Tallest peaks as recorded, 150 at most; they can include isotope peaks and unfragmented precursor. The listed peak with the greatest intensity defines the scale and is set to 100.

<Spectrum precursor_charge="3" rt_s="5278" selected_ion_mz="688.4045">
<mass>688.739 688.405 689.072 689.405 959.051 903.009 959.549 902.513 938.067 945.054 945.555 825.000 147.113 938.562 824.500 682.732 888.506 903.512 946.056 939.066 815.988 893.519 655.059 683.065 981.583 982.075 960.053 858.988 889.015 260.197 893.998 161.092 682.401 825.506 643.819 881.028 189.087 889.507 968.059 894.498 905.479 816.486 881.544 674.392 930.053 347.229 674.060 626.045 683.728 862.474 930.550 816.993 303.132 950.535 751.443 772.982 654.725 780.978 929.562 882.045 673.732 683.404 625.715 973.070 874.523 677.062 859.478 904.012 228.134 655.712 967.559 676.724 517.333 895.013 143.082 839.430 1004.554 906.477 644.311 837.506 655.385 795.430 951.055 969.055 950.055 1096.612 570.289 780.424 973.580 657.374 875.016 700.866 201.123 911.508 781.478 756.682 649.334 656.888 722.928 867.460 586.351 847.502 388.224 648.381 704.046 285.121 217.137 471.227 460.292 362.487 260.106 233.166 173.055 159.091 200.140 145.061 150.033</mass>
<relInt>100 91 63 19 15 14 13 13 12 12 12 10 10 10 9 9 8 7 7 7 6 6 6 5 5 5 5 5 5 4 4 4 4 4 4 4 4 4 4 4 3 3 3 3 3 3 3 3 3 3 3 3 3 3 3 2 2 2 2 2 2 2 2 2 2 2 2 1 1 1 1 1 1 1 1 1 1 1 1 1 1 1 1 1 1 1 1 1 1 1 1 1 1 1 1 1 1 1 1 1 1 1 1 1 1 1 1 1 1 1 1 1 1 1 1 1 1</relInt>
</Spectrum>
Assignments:
m/z 147.113: y1 +K
m/z 260.197: y2 +L
m/z 347.229: y3 +S
m/z 751.443: y6 +YIQ
m/z 780.978: y13(2+)
m/z 824.500: y14(2+) +S
m/z 881.028: y15(2+) +L
m/z 938.067: y16(2+) +N
m/z 625.715: y16(3+)
m/z 981.583: y17(2+) +S
m/z 654.725: y17(3+)
m/z 189.087: b2 +TS
m/z 303.132: b3 +N
m/z 656.888: b12(2+)
m/z 858.988: b15(2+) +YIQ
m/z 902.513: b16(2+) +S
m/z 959.051: b17(2+) +L
m/z 722.928: y12-NH3(2+)
m/z 815.988: y14-NH3(2+)
m/z 929.562: y16-NH3(2+)
m/z 973.070: y17-NH3(2+)
m/z 285.121: b3-H2O
m/z 648.381: b12-NH3(2+)
m/z 893.519: b16-H2O(2+)
m/z 893.998: b16-NH3(2+)
m/z 950.055: b17-H2O(2+)
m/z 950.535: b17-NH3(2+)
m/z 161.092: a2
m/z 682.401: precursor-H2O(3+)
m/z 682.732: precursor-NH3(3+)
m/z 688.405: precursor(3+)
m/z 200.140: int(NL-CO)
m/z 201.123: int(LS)
m/z 228.134: int(NL)
m/z 626.045: y16(3+) M+1
m/z 683.065: precursor-NH3(3+) M+1
m/z 683.404: precursor-NH3(3+) M+2
m/z 688.739: precursor(3+) M+1
m/z 689.072: precursor(3+) M+2
m/z 689.405: precursor(3+) M+3
m/z 781.478: y13(2+) M+1
m/z 816.486: y14-NH3(2+) M+1
m/z 816.993: y14-NH3(2+) M+2
m/z 825.000: y14(2+) M+1
m/z 825.506: y14(2+) M+2
m/z 894.498: b16-NH3(2+) M+1
m/z 903.009: b16(2+) M+1
m/z 903.512: b16(2+) M+2
m/z 904.012: b16(2+) M+3
m/z 938.562: y16(2+) M+1
m/z 939.066: y16(2+) M+2
m/z 959.549: b17(2+) M+1
m/z 960.053: b17(2+) M+2
m/z 973.580: y17-NH3(2+) M+1
Candidates, best first:
  TSNLSVLRTALRYIQSLK: 0.99
Chemical formula: C91H159N27O27
Calculated mass: 2062.1899 Da
Precursor error: +0.9 ppm
Measured neutral mass: 2062.192 Da
Residues the ladder does not order: V6-R12, Y13-Q15

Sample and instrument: Material from Homo sapiens was analysed. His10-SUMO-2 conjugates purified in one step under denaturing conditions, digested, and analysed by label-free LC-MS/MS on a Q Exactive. Conditions of this sample: strain: U2OS; treatment: hydroxyurea; time: 24 h; extract: His10-SUMO-2 conjugate purification (denaturing). Digestion: trypsin. Acquired with HCD fragmentation.